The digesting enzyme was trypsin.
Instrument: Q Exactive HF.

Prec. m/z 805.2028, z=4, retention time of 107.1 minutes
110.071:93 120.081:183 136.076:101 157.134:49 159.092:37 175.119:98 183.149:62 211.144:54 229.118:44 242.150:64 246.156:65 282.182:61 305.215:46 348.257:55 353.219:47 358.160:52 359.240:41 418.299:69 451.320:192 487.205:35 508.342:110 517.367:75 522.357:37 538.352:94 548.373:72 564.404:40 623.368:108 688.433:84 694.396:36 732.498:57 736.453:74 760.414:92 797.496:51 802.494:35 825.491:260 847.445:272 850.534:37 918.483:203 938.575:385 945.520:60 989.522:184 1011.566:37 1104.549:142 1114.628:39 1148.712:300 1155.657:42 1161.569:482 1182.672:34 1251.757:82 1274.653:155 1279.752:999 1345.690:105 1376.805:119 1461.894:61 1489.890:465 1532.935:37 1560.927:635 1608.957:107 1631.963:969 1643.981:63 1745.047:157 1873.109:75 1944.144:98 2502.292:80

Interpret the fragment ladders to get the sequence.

The precursor m/z of 805.2028 at charge 4+ translates to a neutral mass of 3216.782 Da.

For the y series, read from the C-terminus and start from water plus a proton (19.018):
y1 175.119: +156.101 = R
y2 246.156: +71.037 = A
y3 359.240: +113.084 = L/I
y? 760.414: +401.174 = a gap of unknown composition
y? 847.445: +87.031 = S
y? 918.483: +71.038 = A
y? 989.522: +71.039 = A
y? 1104.549: +115.027 = D
y? 1161.569: +57.020 = G
y? 1274.653: +113.084 = L/I
y? 1345.690: +71.037 = A
Remainder from the last y ion to MH+: 1872.10 = a gap of unknown composition

b series from the N-terminal end, starting value H+ (1.007):
b? 688.433: +687.426 = a gap of unknown composition
b? 825.491: +137.058 = H
b? 938.575: +113.084 = L/I
b? 1148.712: +210.137 = a gap (could be L/I + P, in either order)
b? 1279.752: +131.040 = M
b? 1376.805: +97.053 = P
b? 1489.890: +113.085 = L/I
b? 1560.927: +71.037 = A
b? 1631.963: +71.036 = A
b? 1745.047: +113.084 = L/I
b? 1873.109: +128.062 = Q
b? 1944.144: +71.035 = A

Reading, N- to C-terminus: [gap 687.426]HL[gap 210.137]MPLAALQALGDAAS[gap 401.174]LAR (unresolved stretches are given as masses). L is written for L/I.

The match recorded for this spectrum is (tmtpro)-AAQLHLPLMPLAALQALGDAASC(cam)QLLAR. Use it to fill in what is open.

The gap of 687.426 is (tmtpro)-AAQL, calculated 687.424.
The gap of 210.137 is PL, calculated 210.137.
The gap of 401.174 is C(cam)QL, calculated 401.173.
Calculated mass 3216.780 Da; observed 3216.782 Da.

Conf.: 0.99
Peak annotations: {"y1": 175.119, "y2": 246.156, "y3": 359.240, "y6": 760.414, "y7": 847.445, "y8": 918.483, "y9": 989.522, "y10": 1104.549, "y11": 1161.569, "y12": 1274.653, "y13": 1345.690, "b4": 688.433, "b5": 825.491, "b6": 938.575, "b8": 1148.712, "b9": 1279.752, "b10": 1376.805, "b11": 1489.890, "b12": 1560.927, "b13": 1631.963, "b14": 1745.047, "b15": 1873.109, "b16": 1944.144, "a1": 348.257, "a5": 797.496, "a9": 1251.757, "a11": 1461.894, "a12": 1532.935, "internal-LP-CO": 183.149, "internal-LP": 211.144, "internal-QL": 242.150, "internal-PLA": 282.182, "internal-PLAA": 353.219, "imm. H": 110.071, "cleaved tag": 305.215}